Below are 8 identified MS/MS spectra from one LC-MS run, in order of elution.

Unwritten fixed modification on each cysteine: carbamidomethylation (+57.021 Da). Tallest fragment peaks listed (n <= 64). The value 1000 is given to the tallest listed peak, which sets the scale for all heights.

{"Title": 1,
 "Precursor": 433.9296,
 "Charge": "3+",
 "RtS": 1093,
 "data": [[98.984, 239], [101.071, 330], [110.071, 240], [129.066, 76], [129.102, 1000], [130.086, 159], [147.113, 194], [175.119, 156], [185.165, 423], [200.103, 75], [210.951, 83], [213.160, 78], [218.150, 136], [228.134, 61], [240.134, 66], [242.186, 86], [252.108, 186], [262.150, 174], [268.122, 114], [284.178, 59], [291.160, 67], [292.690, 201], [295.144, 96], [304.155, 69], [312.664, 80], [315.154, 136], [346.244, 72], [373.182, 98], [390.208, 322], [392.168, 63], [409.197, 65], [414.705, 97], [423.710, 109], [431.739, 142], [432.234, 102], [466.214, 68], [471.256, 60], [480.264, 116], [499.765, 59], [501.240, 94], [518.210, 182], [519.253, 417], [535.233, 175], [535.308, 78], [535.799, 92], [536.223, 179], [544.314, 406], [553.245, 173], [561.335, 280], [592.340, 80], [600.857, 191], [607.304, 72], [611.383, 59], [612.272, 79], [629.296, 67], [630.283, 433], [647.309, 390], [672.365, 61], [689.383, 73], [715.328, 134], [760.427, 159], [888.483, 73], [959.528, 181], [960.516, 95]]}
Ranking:
1. VLKAQAQSQKAK | 99%
Taxon: Homo sapiens
Explained peaks: 101.071 (imm(Q)), 129.102 (y1-H2O), 130.086 (y1-NH3), 147.113 (y1), 185.165 (a2), 213.160 (b2), 218.150 (y2), 346.244 (y3), 471.256 (y9-H2O 2+), 480.264 (y9 2+), 535.308 (y10-H2O 2+), 535.799 (y10-NH3 2+), 544.314 (y10 2+), 561.335 (y5), 592.340 (y11-NH3 2+), 600.857 (y11 2+), 611.383 (b6), 672.365 (y6-NH3), 760.427 (y7), 888.483 (y8), 959.528 (y9)

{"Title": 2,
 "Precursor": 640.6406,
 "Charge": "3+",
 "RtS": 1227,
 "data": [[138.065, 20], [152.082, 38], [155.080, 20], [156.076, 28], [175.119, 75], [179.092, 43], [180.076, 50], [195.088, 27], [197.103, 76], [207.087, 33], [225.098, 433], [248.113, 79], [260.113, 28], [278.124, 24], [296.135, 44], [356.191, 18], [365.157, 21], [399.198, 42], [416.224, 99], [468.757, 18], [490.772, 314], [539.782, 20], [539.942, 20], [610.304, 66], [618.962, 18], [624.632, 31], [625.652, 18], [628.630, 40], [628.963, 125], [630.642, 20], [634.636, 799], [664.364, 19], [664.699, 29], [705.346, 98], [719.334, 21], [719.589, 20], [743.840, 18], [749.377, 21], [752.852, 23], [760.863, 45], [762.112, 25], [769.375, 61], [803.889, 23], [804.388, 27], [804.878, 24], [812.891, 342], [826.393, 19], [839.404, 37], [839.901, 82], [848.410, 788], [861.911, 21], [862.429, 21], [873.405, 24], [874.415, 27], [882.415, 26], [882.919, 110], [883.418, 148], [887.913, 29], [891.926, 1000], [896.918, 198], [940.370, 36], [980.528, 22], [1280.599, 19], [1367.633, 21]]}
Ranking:
1. HSASQEGQDTIRGHPGSR | 99%
Taxon: Homo sapiens
Explained peaks: 155.080 (int PG), 175.119 (y1), 195.088 (int GH), 197.103 (a2), 207.087 (b2-H2O), 225.098 (b2), 278.124 (b3-H2O), 296.135 (b3), 365.157 (b4-H2O), 399.198 (y4-NH3), 416.224 (y4), 490.772 (y9 2+), 610.304 (y6), 634.636 (prec-H2O 3+), 705.346 (y13 2+), 743.840 (b14-H2O 2+), 749.377 (y7-NH3), 752.852 (b14 2+), 760.863 (y14-NH3 2+), 769.375 (y14 2+), 803.889 (y15-H2O 2+), 804.388 (y15-H2O 2+ iso1), 812.891 (y15 2+), 839.404 (y16-H2O 2+), 839.901 (y16-NH3 2+), 848.410 (y16 2+), 873.405 (b17 2+), 882.919 (y17-H2O 2+), 883.418 (y17-NH3 2+), 891.926 (y17 2+), 940.370 (b9), 980.528 (y9), 1367.633 (b13)

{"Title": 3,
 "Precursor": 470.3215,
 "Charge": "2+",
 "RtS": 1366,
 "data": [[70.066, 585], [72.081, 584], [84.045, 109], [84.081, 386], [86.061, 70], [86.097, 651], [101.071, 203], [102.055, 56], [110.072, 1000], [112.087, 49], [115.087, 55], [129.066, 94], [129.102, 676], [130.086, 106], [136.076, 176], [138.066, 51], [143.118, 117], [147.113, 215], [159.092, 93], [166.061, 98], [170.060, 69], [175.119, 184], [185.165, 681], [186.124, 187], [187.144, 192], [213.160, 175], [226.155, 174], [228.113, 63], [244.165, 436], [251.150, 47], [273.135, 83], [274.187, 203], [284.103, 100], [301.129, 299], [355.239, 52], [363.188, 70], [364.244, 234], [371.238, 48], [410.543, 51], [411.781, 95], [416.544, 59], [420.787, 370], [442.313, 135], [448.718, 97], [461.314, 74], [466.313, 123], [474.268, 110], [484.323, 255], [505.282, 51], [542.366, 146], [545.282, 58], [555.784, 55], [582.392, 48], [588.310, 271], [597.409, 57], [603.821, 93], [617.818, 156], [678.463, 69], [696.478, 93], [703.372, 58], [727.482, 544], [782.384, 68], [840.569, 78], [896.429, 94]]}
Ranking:
1. VLGKGKLPK | 99%
Taxon: Homo sapiens
Explained peaks: 70.066 (imm(P)), 72.081 (imm(V)), 84.081 (imm(K-NH3)), 86.097 (imm(L/I)), 129.102 (y1-H2O), 130.086 (y1-NH3), 147.113 (y1), 185.165 (a2), 186.124 (int GK), 213.160 (b2), 226.155 (y2-H2O), 244.165 (y2), 364.244 (y7 2+), 371.238 (int GKGK), 420.787 (y8 2+), 461.314 (prec-H2O 2+), 542.366 (y5), 678.463 (b7-H2O), 696.478 (b7), 727.482 (y7), 840.569 (y8)

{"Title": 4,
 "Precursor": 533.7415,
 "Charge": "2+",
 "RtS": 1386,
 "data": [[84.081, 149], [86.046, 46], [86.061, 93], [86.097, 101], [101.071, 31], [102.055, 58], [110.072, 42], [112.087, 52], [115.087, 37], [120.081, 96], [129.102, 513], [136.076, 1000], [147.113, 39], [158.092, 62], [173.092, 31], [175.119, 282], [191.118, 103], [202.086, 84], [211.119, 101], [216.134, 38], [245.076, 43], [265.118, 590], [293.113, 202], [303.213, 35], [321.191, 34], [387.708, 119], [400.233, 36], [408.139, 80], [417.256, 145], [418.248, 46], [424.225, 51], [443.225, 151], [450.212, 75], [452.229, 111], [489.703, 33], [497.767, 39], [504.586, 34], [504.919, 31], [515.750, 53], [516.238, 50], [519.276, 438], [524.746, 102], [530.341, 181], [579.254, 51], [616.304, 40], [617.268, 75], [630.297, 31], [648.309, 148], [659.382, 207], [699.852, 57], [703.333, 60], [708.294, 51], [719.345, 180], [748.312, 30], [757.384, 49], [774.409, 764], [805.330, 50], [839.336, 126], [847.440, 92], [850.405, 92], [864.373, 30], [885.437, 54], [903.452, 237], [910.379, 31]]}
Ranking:
1. ARMEEMGSR | 90%
Taxon: Homo sapiens
Explained peaks: 102.055 (imm(E)), 112.087 (imm(R-NH3)), 158.092 (y1-NH3), 175.119 (y1), 211.119 (b2-NH3), 450.212 (y4), 489.703 (y8-NH3 2+), 579.254 (y5), 617.268 (b5), 708.294 (y6), 748.312 (b6), 805.330 (b7), 839.336 (y7)
Looks chimeric with: YEDEINKR/2 at m/z 533.76, with 293.113 (b2), 303.213 (y2), 408.139 (b3), 417.256 (y3), 530.341 (y4), 659.382 (y5), 774.409 (y6), 903.452 (y7)

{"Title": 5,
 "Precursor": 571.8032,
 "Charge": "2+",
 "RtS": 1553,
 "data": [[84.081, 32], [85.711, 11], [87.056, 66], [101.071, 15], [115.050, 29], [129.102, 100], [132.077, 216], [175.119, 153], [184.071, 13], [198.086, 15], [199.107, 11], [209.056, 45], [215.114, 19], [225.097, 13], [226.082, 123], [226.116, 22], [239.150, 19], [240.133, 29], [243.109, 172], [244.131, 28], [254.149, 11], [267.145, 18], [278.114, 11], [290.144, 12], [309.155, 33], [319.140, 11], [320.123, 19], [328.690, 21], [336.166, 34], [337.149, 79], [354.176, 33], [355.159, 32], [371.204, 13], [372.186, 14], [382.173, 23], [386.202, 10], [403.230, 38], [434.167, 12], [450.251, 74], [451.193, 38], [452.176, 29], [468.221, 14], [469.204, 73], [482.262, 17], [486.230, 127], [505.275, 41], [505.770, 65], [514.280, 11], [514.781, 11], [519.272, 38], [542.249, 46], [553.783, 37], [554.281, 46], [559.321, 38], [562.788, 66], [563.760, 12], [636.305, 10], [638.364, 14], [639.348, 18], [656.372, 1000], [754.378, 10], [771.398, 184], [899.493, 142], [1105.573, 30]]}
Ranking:
1. NQKDPGVLDR with an M+1 precursor | 90%
Explained peaks: 84.081 (imm(K-NH3)), 87.056 (a1), 101.071 (imm(Q)), 175.119 (y1), 215.114 (a2), 225.097 (b2-H2O), 226.082 (b2-NH3), 243.109 (b2), 244.131 (int KD), 254.149 (int PGV), 290.144 (y2), 328.690 (y6 2+), 354.176 (b3-NH3), 371.204 (b3), 372.186 (int QKD), 386.202 (y7 2+), 403.230 (y3), 450.251 (y8 2+), 468.221 (b4-H2O), 469.204 (b4-NH3), 482.262 (int PGVLD), 486.230 (b4), 505.275 (y9-H2O 2+), 505.770 (y9-NH3 2+), 514.280 (y9 2+), 514.781 (y9 2+ iso1), 559.321 (y5), 562.788 (prec-NH3 2+), 638.364 (y6-H2O), 639.348 (y6-NH3), 656.372 (y6), 754.378 (y7-NH3), 771.398 (y7), 899.493 (y8)

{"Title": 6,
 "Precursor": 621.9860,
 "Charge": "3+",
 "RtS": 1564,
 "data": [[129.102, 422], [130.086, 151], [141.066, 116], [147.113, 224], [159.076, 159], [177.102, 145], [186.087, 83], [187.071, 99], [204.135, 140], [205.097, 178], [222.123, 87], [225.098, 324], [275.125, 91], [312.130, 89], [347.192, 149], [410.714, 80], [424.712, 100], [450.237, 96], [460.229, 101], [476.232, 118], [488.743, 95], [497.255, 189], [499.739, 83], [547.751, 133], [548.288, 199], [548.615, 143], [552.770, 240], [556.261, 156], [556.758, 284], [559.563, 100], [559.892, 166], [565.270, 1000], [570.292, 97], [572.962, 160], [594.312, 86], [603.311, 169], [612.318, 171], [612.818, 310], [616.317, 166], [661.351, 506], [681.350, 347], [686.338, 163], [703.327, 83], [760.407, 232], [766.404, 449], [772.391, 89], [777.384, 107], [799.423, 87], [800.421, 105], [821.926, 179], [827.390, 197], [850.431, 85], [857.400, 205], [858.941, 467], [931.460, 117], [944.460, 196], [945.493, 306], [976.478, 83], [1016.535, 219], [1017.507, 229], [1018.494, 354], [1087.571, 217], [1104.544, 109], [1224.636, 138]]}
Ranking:
1. FGQGIHHAAGQVGKEAEK | 99%
Taxon: Homo sapiens
Explained peaks: 129.102 (y1-H2O), 130.086 (y1-NH3), 147.113 (y1), 177.102 (a2), 186.087 (int GQ), 205.097 (b2), 275.125 (int HH), 347.192 (y3), 424.712 (b8 2+), 460.229 (b9 2+), 476.232 (y4), 488.743 (b10 2+), 552.770 (b11 2+), 572.962 (y17 3+), 612.818 (y12 2+), 616.317 (prec-NH3 3+), 661.351 (y6), 681.350 (y13 2+), 686.338 (b14-NH3 2+), 760.407 (y7), 766.404 (y15 2+), 777.384 (b7), 821.926 (y16-NH3 2+), 850.431 (b17-H2O 2+), 858.941 (y17 2+), 945.493 (y9), 976.478 (b10), 1016.535 (y10), 1087.571 (y11), 1104.544 (b11), 1224.636 (y12)

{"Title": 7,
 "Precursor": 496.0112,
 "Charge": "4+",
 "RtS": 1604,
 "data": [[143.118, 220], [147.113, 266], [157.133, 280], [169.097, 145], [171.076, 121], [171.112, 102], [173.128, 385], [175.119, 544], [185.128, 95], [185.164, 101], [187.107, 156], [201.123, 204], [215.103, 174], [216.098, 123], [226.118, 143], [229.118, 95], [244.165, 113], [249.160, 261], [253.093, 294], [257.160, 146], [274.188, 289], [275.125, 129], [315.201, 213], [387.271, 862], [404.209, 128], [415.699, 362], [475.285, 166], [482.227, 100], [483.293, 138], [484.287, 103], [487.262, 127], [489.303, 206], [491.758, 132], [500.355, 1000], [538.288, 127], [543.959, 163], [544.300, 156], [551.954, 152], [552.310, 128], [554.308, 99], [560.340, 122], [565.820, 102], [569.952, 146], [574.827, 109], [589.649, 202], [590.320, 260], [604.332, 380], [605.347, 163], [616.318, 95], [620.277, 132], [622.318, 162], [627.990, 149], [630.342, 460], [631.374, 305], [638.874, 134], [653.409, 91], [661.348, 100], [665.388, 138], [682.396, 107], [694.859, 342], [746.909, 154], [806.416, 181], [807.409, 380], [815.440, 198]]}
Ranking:
1. VDHHTDKYENNKLIVR | 99%
Taxon: Homo sapiens
Explained peaks: 175.119 (y1), 187.107 (a2), 215.103 (b2), 257.160 (y2-NH3), 274.188 (y2), 387.271 (y3), 484.287 (y8-H2O 2+), 491.758 (prec-NH3 4+), 500.355 (y4), 543.959 (y13 3+), 565.820 (y9-H2O 2+), 569.952 (b14 3+), 574.827 (y9 2+), 589.649 (y14 3+), 620.277 (b10 2+), 627.990 (y15 3+), 638.874 (y10 2+), 746.909 (y12 2+), 815.440 (y13 2+)

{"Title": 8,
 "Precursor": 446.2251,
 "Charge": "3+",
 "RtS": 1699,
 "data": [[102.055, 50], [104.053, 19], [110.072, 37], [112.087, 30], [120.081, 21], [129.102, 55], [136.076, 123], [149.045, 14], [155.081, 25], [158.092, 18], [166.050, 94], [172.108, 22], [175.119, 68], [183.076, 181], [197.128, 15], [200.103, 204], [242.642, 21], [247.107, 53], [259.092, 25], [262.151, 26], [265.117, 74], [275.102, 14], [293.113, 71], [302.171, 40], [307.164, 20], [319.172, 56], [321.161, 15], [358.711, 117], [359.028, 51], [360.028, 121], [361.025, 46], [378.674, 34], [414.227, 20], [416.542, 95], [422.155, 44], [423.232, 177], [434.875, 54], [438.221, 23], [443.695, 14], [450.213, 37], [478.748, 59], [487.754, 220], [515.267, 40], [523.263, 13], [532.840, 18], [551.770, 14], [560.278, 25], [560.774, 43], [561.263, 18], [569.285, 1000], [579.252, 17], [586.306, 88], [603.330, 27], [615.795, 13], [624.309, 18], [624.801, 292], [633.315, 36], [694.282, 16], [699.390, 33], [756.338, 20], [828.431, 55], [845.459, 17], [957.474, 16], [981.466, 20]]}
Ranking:
1. AQYEEIANRSR | 99%
Taxon: Homo sapiens
Explained peaks: 102.055 (imm(E)), 112.087 (imm(R-NH3)), 136.076 (imm(Y)), 158.092 (y1-NH3), 172.108 (a2), 175.119 (y1), 183.076 (b2-NH3), 200.103 (b2), 259.092 (int EE), 262.151 (y2), 265.117 (int YE-CO), 275.102 (int YE-H2O), 293.113 (int YE), 302.171 (y5 2+), 358.711 (y6 2+), 414.227 (y7-H2O 2+), 422.155 (int YEE), 423.232 (y7 2+), 478.748 (y8-H2O 2+), 487.754 (y8 2+), 515.267 (y4-NH3), 560.278 (y9-H2O 2+), 560.774 (y9-NH3 2+), 569.285 (y9 2+), 586.306 (y5-NH3), 603.330 (y5), 624.309 (y10-H2O 2+), 624.801 (y10-NH3 2+), 633.315 (y10 2+), 699.390 (y6-NH3), 828.431 (y7-NH3), 845.459 (y7), 957.474 (y8-NH3)

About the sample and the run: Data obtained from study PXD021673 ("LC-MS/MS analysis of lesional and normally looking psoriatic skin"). The sample was sourced from Homo sapiens. Sample conditions: material: healthy skin; clinical group: healthy volunteer. The protease here was trypsin. The spectra come from Q Exactive, and fragmentation was by HCD.